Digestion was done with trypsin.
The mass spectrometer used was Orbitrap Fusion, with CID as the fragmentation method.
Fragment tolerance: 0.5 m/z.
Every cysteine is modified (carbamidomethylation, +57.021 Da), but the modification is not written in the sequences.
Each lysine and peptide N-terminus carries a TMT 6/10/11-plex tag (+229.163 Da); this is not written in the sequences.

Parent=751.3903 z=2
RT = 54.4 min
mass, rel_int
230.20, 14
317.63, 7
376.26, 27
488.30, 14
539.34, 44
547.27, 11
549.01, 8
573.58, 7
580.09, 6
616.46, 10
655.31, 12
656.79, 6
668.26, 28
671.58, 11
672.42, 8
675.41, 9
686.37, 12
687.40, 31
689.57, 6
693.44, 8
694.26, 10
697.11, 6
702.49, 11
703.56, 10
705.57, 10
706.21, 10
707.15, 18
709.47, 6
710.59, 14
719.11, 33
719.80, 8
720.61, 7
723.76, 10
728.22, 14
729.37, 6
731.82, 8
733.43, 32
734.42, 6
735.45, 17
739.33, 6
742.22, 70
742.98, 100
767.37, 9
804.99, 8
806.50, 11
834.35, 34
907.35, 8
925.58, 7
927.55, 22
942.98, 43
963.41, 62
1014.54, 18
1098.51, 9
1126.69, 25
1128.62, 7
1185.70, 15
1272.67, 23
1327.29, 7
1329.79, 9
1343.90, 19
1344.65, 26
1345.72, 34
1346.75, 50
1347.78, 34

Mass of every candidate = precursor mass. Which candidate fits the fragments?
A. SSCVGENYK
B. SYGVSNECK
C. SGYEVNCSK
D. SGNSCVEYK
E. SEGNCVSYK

It is D, SGNSCVEYK.

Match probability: 99%
Marked peaks: {"742.22": "precursor-H2O++", "963.41": "b7", "539.34": "y2", "834.35": "b6", "668.26": "y3", "376.26": "y1", "1126.69": "b8", "927.55": "y5", "1014.54": "y6", "735.45": "b5", "1185.70": "y8", "488.30": "b3", "1098.51": "a8", "767.37": "y4", "1128.62": "y7"}